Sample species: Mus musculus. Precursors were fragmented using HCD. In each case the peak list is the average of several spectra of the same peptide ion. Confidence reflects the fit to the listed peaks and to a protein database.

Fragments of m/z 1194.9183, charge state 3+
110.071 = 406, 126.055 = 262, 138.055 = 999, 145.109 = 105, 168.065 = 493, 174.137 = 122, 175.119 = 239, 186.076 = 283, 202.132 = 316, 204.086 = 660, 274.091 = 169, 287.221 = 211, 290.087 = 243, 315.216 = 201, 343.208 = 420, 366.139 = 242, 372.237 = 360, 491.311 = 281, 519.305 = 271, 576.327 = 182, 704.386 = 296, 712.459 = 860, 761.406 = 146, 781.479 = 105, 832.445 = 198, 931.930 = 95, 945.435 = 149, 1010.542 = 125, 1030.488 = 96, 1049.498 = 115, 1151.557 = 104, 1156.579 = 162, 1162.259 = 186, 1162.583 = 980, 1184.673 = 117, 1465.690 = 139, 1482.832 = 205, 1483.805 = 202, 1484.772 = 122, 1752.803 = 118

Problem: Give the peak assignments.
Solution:
- 110.071: H immonium
- 145.109: whole tag
- 174.137: a1
- 175.119: y1
- 202.132: b1
- 287.221: a2
- 315.216: b2
- 343.208: y3
- 372.237: b3
- 491.311: a4
- 519.305: b4
- 576.327: b5
- 704.386: b6
- 712.459: y5
- 761.406: b7
- 781.479: y6-H3PO4
- 832.445: b8
- 945.435: b18++
- 1010.542: y17-H3PO4++
- 1030.488: b20++
- 1049.498: b10
- 1162.259: prec-H3PO4+++
- 1162.583: b11
- 1184.673: y9-H3PO4
- 1465.690: b14
- 1482.832: y12-H3PO4
- 1752.803: b17

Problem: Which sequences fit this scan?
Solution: [iTRAQ4plex]-GIGFGQGAGC[Carbamidomethyl]LSTDTGEHLGLQFQQS[Phospho]PK[iTRAQ4plex]PAR, 0.99

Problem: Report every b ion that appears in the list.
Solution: b1, b2, b3, b4, b5, b6, b7, b8, b10, b11, b14, b17, b18 and b20.

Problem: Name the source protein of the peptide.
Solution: Cysteine and glycine-rich protein 3 (Csrp3, P50462), residues 70 to 100.

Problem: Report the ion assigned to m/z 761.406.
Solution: m/z 761.406 is identified as b7, representing the first 7 residues (GIGFGQG), charge 1+.